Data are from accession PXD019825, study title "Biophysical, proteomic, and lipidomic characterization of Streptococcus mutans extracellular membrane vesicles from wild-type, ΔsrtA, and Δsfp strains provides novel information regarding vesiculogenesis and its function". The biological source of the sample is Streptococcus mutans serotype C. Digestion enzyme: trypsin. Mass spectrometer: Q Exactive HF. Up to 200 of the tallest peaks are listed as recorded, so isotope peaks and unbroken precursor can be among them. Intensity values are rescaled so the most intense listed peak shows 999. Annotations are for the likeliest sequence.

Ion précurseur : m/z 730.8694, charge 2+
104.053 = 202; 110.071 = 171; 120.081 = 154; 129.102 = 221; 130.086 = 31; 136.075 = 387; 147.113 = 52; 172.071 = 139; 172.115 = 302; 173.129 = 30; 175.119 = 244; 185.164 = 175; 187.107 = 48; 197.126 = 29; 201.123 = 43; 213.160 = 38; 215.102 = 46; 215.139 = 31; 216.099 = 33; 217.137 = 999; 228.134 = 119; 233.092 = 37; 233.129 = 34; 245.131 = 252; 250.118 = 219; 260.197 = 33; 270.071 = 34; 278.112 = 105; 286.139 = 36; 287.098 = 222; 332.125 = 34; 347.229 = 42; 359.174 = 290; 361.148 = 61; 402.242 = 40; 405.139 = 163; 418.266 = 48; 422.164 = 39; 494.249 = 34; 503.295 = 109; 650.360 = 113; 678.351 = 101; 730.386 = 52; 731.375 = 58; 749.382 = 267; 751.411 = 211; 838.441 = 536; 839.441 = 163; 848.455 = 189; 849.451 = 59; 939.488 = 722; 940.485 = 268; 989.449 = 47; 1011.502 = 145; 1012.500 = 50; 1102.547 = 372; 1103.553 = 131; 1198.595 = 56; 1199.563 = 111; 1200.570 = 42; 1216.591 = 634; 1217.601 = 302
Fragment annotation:
y1: 175.119
y3: 402.242
y4: 503.295
y5: 650.360
y6: 751.411
y7: 838.441
y8: 939.488
y9: 1102.547
y10: 1216.591
b2: 245.131
b3: 359.174
y10-NH3: 1199.563
a2: 217.137
int. TL-H2O: 197.126
int. TL: 215.139
int. IN: 228.134
int. NY-CO: 250.118
int. NY: 278.112
immonium M: 104.053
immonium F: 120.081
immonium Y: 136.075
y7 M+1: 839.441
y8 M+1: 940.485
y9 M+1: 1103.553
y10-NH3 M+1: 1200.570
y10 M+1: 1217.601
Possible identities: {"MINYTSTFTLNR": "probable"}
Molecular formula: C64H101N17O20S
Calculated monoisotopic mass: 1459.7129 Da
Cleavages seen: 9 of 11
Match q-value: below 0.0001
Organism: Streptococcus mutans